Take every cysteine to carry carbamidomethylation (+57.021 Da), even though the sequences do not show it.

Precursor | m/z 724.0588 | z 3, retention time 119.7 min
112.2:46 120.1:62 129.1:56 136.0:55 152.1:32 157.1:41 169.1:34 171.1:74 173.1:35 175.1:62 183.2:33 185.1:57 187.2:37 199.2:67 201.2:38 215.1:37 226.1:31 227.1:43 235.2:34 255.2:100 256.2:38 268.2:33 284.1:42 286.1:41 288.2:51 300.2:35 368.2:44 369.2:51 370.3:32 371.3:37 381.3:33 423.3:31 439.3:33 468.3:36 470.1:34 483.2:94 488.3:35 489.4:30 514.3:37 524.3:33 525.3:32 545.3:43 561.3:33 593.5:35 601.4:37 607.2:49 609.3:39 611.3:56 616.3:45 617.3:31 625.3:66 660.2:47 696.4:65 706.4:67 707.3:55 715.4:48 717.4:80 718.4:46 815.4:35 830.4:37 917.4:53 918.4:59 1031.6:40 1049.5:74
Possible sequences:
1. LGEELDAAKAELDTLLAEIR	good, 90%
Intensity explained: 11%; Bond coverage: 7 of 19; Measured neutral mass: 2169.155 Da; Residues the ladder does not order: L1-G2, E4-D13, T14-L15, A17-E18
Assignments:
112.2 46 ?
120.1 62 ?
129.1 56 ?
136.0 55 ?
152.1 32 ?
157.1 41 ?
169.1 34 ?
171.1 74 b2
173.1 35 ?
175.1 62 y1
183.2 33 ?
185.1 57 ?
187.2 37 ?
199.2 67 ?
201.2 38 ?
215.1 37 ?
226.1 31 ?
227.1 43 ?
235.2 34 ?
255.2 100 ?
256.2 38 ?
268.2 33 ?
284.1 42 ?
286.1 41 ?
288.2 51 y2
300.2 35 b3
368.2 44 ?
369.2 51 ?
370.3 32 ?
371.3 37 ?
381.3 33 ?
423.3 31 ?
439.3 33 ?
468.3 36 ?
470.1 34 ?
483.2 94 ?
488.3 35 y4
489.4 30 ?
514.3 37 ?
524.3 33 ?
525.3 32 ?
545.3 43 ?
561.3 33 ?
593.5 35 ?
601.4 37 y5
607.2 49 ?
609.3 39 ?
611.3 56 ?
616.3 45 ?
617.3 31 ?
625.3 66 ?
660.2 47 ?
696.4 65 ?
706.4 67 ?
707.3 55 ?
715.4 48 ?
717.4 80 ?
718.4 46 ?
815.4 35 y7
830.4 37 ?
917.4 53 ?
918.4 59 ?
1031.6 40 ?
1049.5 74 ?

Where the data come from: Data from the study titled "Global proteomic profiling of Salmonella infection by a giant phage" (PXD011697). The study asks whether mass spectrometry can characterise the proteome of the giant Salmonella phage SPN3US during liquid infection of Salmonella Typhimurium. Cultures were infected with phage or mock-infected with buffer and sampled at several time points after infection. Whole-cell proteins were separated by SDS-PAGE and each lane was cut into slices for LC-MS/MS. Sample details: organism: Salmonella enterica serovar Typhimurium; material: cells; medium: M9CA medium with glucose. Proteins were subjected to digestion with trypsin. MS used: Orbitrap Fusion Lumos. Expect fragment mass errors of up to 0.5 m/z.